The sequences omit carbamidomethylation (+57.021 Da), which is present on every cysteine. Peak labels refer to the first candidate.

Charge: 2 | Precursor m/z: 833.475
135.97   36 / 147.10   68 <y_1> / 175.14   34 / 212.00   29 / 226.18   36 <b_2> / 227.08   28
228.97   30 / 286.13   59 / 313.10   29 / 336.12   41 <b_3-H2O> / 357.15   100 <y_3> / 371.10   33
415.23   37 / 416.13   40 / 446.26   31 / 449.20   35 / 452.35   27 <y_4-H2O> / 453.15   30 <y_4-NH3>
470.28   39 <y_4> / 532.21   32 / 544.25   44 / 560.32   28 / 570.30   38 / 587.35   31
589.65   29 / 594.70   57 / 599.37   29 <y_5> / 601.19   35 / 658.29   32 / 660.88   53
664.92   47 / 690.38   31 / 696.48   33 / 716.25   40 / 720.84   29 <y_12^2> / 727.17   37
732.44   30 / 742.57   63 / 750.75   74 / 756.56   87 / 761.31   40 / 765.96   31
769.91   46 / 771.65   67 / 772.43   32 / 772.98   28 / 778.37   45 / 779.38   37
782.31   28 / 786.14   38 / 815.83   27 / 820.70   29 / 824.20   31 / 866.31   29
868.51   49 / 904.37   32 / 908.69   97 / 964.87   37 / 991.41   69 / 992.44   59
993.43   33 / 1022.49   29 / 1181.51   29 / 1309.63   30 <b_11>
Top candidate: KPKEDLLNEELPLK
Chance of being right: 0.80

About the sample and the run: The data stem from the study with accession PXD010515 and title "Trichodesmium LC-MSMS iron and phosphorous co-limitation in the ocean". Derived from Trichodesmium erythraeum IMS101. Sample conditions: strain: IMS101. Digestion protease: trypsin. Mass spectrometer used: Orbitrap Fusion. Fragment masses are of low resolution, good to about 0.5 m/z.